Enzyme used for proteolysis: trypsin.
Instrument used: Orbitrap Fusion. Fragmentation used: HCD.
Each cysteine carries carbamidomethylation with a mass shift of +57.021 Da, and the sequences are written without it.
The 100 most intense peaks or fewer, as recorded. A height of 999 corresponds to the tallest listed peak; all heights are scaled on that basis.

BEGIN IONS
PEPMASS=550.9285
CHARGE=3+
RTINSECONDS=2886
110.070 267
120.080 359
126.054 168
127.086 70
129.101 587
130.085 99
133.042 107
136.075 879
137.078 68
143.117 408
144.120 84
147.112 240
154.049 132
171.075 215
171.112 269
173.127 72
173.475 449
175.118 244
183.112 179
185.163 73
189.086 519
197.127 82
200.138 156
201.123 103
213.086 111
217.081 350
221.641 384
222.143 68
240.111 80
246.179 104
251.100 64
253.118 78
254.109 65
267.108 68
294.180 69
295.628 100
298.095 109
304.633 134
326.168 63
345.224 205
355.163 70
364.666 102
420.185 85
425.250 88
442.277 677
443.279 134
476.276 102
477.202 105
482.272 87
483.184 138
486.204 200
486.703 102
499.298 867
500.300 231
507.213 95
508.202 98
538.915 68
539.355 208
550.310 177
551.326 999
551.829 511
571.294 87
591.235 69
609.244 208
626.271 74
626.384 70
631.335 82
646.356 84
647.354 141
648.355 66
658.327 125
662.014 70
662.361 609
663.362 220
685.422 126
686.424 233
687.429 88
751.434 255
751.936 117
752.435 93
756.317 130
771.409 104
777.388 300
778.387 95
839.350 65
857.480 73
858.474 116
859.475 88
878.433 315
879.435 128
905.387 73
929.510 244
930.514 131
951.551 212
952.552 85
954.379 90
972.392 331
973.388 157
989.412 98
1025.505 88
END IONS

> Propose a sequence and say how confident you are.
QVCHTFTDYGPGLR - 0.99

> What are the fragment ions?
136.075 imm(Y), 499.298 y5, 442.277 y4, 662.361 y6, 189.086 int TD-CO, 143.117 int GL-CO, 221.641 y4++, 120.080 imm(F), 217.081 int TD, 972.392 b8-NH3, 878.433 y8, 777.388 y7, 171.112 int GL, 110.070 imm(H), 175.118 y1, 500.300 y5 isotope, 663.362 y6 isotope, 609.244 b5-NH3, 345.224 y3, 486.204 b8-H2O++, 973.388 b8-NH3 isotope, 200.138 a2, 304.633 b5-H2O++, 443.279 y4 isotope, 756.317 b6-NH3, 879.435 y8 isotope, 298.095 int CH, 133.042 imm(C(cam)), 486.703 b8-H2O++ isotope, 989.412 b8, 507.213 b4-H2O, 778.387 y7 isotope, 1025.505 y9, 425.250 y4-NH3, 482.272 y5-NH3, 144.120 int GL-CO isotope, 626.271 b5, 222.143 y4++ isotope, 137.078 imm(Y) isotope, 254.109 b4-H2O++